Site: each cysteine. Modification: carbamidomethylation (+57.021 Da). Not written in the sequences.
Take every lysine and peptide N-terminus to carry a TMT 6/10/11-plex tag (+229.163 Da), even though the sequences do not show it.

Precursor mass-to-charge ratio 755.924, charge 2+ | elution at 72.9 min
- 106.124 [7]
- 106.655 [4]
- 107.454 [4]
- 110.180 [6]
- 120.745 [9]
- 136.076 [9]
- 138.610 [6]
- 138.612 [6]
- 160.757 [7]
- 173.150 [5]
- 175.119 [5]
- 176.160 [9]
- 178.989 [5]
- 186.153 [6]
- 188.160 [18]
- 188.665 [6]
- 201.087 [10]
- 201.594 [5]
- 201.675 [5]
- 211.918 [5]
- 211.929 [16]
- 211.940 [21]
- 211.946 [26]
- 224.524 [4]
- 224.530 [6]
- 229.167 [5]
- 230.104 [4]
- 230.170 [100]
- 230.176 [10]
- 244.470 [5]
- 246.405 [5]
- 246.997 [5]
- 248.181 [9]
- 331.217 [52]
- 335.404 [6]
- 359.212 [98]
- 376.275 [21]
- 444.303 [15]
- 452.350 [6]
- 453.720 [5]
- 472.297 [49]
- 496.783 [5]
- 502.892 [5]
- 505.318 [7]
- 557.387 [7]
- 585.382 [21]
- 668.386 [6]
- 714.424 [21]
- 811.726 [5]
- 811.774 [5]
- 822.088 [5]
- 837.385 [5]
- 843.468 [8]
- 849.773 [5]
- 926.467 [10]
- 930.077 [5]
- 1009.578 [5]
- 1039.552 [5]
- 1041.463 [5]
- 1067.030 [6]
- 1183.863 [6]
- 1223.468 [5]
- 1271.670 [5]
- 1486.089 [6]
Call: EIIEEYEK 99%
Molecular formula: C63[13C]8H113N11[15N]2O22
Identified fragments:
- 106.124 [7] = ?
- 106.655 [4] = ?
- 107.454 [4] = ?
- 110.180 [6] = ?
- 120.745 [9] = ?
- 136.076 [9] = imm. Y
- 138.610 [6] = ?
- 138.612 [6] = ?
- 160.757 [7] = ?
- 173.150 [5] = ?
- 175.119 [5] = ?
- 176.160 [9] = ?
- 178.989 [5] = ?
- 186.153 [6] = ?
- 188.160 [18] = ?
- 188.665 [6] = ?
- 201.087 [10] = ?
- 201.594 [5] = ?
- 201.675 [5] = ?
- 211.918 [5] = ?
- 211.929 [16] = ?
- 211.940 [21] = ?
- 211.946 [26] = ?
- 224.524 [4] = ?
- 224.530 [6] = ?
- 229.167 [5] = ?
- 230.104 [4] = ?
- 230.170 [100] = whole tag
- 230.176 [10] = ?
- 244.470 [5] = ?
- 246.405 [5] = ?
- 246.997 [5] = ?
- 248.181 [9] = ?
- 331.217 [52] = a1
- 335.404 [6] = ?
- 359.212 [98] = b1
- 376.275 [21] = y1
- 444.303 [15] = a2
- 452.350 [6] = ?
- 453.720 [5] = ?
- 472.297 [49] = b2
- 496.783 [5] = ?
- 502.892 [5] = ?
- 505.318 [7] = y2
- 557.387 [7] = a3
- 585.382 [21] = b3
- 668.386 [6] = y3
- 714.424 [21] = b4
- 811.726 [5] = ?
- 811.774 [5] = ?
- 822.088 [5] = ?
- 837.385 [5] = ?
- 843.468 [8] = b5
- 849.773 [5] = ?
- 926.467 [10] = y5
- 930.077 [5] = ?
- 1009.578 [5] = ?
- 1039.552 [5] = y6
- 1041.463 [5] = ?
- 1067.030 [6] = ?
- 1183.863 [6] = ?
- 1223.468 [5] = ?
- 1271.670 [5] = ?
- 1486.089 [6] = ?

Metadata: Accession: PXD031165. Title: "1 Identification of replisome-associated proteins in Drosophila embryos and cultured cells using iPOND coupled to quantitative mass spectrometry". The sample material stems from Drosophila melanogaster. Sample details: material: whole embryos; time: 3-5 h after egg laying (post-MZT); extract: iPOND streptavidin pull-down of EdU-labelled nascent chromatin; multiplexed conditions: EdU pulse and thymidine chase replicates. The proteins underwent trypsin digestion. Fragmentation was carried out by HCD.